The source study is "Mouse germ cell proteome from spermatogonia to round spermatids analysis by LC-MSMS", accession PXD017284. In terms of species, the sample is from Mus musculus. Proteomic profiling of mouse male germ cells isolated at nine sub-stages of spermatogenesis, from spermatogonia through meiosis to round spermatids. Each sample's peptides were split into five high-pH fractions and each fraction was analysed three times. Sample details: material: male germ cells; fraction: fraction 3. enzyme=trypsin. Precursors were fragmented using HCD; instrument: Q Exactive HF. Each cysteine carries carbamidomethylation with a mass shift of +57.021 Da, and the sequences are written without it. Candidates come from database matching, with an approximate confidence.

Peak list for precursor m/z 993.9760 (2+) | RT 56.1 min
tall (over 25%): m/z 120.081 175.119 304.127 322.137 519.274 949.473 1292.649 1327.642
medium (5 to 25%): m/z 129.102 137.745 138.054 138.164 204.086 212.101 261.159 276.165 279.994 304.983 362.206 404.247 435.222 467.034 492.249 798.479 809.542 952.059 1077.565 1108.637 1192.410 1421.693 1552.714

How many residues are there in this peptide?
17 amino acid residues.

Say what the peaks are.
mz,ion
175.12,y1
276.17,y2
492.25,y4
949.47,y8
1077.57,y9
1292.65,y11
1421.69,y12
1552.71,y13
322.14,b3
435.22,b4
304.13,b3-H2O
212.10,internal PN
261.16,internal FI
120.08,immonium F

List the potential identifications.
SSFIMESQKPNVFSETR
ID confidence: confident
Next best: none in contention

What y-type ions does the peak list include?
y1, y2, y4, y8, y9, y11, y12 and y13.

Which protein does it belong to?
Chromosome alignment-maintaining phosphoprotein 1 (Champ1, Q8K327), residues 471 to 487.

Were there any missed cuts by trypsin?
No, none.

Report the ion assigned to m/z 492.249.
You are looking at y4 at m/z 492.249, which corresponds to the last 4 residues (SETR), charge 1+.